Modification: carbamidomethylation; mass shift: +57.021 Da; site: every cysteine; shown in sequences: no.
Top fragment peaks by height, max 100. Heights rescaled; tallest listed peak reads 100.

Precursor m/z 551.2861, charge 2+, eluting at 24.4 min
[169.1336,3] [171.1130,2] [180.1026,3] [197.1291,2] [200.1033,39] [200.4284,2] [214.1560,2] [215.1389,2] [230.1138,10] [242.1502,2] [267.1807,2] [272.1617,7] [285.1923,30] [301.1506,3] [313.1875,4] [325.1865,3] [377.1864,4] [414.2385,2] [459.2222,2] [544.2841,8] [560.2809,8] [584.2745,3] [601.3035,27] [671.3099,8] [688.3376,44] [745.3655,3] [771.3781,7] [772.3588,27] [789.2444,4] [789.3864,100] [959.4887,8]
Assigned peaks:
m/z 171.1130: internal GI
m/z 197.1291: internal IT-H2O
m/z 200.1033: b3
m/z 215.1389: internal IT
m/z 230.1138: y2
m/z 242.1502: internal AGI
m/z 272.1617: internal GIT
m/z 285.1923: a4
m/z 313.1875: b4
m/z 414.2385: b5
m/z 544.2841: y5
m/z 584.2745: y6-NH3
m/z 601.3035: y6
m/z 671.3099: y7-NH3
m/z 688.3376: y7
m/z 771.3781: y8-H2O
m/z 772.3588: y8-NH3
m/z 789.3864: y8
m/z 959.4887: y10
Suggested sequence: AAGITSGSARPN
Chance of being right: 99%
Mods: none | Cleavages seen: 7 of 11 | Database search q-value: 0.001 | Taxon: Pseudomonas aeruginosa | Measured neutral mass: 1100.558 Da

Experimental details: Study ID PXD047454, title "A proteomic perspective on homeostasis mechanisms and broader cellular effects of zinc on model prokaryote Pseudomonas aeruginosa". Taxon: Pseudomonas aeruginosa PAO1. Proteomic study of how zinc availability affects Pseudomonas aeruginosa, comparing cultures grown in M9 minimal medium with or without 14.2 µM added Zn2+. Strain MPAO1 and a cntM knockout unable to make the zinc-complexing metabolite pseudopaline were used, with biological triplicates analysed by both DDA and DIA. Sample details: material: cells; medium: M9 minimal medium; time: 16 h (mid-log phase). The protein sample was treated with trypsin for digestion. What were the spectra measured on? Q Exactive.